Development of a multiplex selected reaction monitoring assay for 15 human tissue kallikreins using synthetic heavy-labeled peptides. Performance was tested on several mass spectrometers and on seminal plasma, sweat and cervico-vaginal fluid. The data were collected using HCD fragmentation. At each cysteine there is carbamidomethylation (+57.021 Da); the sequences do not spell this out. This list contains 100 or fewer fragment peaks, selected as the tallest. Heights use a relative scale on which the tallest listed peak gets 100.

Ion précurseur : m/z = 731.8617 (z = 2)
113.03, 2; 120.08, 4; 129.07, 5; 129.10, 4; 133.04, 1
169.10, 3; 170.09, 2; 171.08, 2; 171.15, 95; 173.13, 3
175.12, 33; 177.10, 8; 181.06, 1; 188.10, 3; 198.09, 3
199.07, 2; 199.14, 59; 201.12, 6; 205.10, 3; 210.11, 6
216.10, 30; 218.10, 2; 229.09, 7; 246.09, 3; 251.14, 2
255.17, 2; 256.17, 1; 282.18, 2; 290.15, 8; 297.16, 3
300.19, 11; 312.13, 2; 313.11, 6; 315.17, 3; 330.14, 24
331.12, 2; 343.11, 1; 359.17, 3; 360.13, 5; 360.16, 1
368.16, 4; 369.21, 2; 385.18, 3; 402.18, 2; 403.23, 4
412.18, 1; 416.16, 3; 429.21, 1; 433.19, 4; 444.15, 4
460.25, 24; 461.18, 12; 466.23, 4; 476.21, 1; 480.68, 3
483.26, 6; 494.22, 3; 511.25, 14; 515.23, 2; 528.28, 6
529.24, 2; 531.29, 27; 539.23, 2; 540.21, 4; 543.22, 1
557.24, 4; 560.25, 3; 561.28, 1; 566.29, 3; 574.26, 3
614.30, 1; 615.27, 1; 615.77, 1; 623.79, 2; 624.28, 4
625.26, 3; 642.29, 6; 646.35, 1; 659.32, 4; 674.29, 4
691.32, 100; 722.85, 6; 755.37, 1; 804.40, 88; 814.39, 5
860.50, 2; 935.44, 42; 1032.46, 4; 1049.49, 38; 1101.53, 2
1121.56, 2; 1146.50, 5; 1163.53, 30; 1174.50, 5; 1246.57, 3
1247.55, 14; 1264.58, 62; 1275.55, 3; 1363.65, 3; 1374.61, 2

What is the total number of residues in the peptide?
The peptide has 13 residues.

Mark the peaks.
* 691.32 = y6
* 171.15 = a2
* 804.40 = y7
* 1264.58 = y11
* 199.14 = b2
* 935.44 = y8
* 1049.49 = y9
* 175.12 = y1
* 216.10 = internal TN
* 1163.53 = y10
* 531.29 = y5
* 460.25 = y4
* 330.14 = internal TNN
* 1247.55 = y11-NH3
* 511.25 = b5-NH3
* 461.18 = internal TNNM
* 300.19 = b3
* 290.15 = y2
* 229.09 = internal NN
* 642.29 = b6-NH3
* 201.12 = internal VT
* 528.28 = b5
* 722.85 = p-H2O^2
* 1146.50 = y10-NH3
* 129.07 = internal AG
* 360.13 = internal NNM
* 624.28 = y11-NH3^2
* 403.23 = y3
* 1032.46 = y9-NH3
* 659.32 = b6
* 674.29 = y6-NH3
* 1363.65 = y12
* 198.09 = internal TN-H2O
* 173.13 = internal VT-CO
* 359.17 = internal NMI
* 1246.57 = y11-H2O
* 188.10 = internal TN-CO
* 246.09 = internal NM
* 297.16 = internal VTN-H2O
* 315.17 = internal VTN
* 282.18 = b3-H2O
* 312.13 = internal TNN-H2O
* 402.18 = internal ICAG
* 623.79 = y11-H2O^2
* 218.10 = internal NM-CO
* 429.21 = internal VTNN
* 133.04 = immonium C(cam)
* 755.37 = b7-NH3

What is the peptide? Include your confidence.
VVTNNMICAGLDR, confident, 99%